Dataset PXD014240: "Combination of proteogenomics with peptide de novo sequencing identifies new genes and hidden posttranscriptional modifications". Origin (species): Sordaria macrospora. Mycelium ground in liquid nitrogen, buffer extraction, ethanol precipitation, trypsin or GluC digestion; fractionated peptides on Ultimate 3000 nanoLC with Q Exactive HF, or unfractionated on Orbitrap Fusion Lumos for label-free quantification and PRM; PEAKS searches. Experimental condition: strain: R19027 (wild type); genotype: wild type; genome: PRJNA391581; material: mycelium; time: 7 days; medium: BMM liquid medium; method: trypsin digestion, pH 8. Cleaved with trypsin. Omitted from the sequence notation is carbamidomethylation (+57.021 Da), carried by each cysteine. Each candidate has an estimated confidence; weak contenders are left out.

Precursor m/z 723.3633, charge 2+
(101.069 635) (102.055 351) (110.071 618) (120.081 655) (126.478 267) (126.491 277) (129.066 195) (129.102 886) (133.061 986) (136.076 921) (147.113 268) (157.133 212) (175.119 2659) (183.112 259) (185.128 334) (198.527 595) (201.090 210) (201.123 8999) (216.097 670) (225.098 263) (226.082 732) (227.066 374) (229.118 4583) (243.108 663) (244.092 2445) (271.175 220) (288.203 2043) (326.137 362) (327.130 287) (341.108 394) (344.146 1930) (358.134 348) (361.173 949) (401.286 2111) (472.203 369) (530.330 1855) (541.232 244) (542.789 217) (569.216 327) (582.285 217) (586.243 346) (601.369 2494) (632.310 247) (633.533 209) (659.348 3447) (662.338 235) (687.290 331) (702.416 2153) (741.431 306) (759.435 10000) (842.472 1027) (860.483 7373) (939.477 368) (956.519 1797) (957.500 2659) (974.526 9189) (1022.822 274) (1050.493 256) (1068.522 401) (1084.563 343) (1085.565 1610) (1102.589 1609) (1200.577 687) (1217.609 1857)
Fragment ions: 175.119: y1 +R, 288.203: y2 +L, 401.286: y3 +I, 530.330: y4 +E, 601.369: y5 +A, 702.416: y6 +T, 759.435: y7 +G, 860.483: y8 +T, 974.526: y9 +N, 1102.589: y10 +Q, 1217.609: y11 +D, 229.118: b2 +DL, 344.146: b3 +D, 472.203: b4 +Q, 586.243: b5 +N, 687.290: b6 +T, 271.175: y2-NH3, 741.431: y7-H2O, 842.472: y8-H2O, 956.519: y9-H2O, 957.500: y9-NH3, 1084.563: y10-H2O, 1085.565: y10-NH3, 542.789: y10-H2O++, 1200.577: y11-NH3, 326.137: b3-H2O, 569.216: b5-NH3, 201.123: a2, 216.097: internal NT, 243.108: internal QN, 244.092: internal DQ, 358.134: internal DQN, 101.069: immonium Q, 102.055: immonium E
Assignment: DLDQNTGTAEILR
Match confidence: 0.99
PTMs: none; Calculated mass: 1444.7158 Da; Protein match: Mannose-1-phosphate guanyltransferase (SMACR_07787, A0A8S8ZMK7); Protein positions: 99-111; Order not shown by the fragments: D1-L2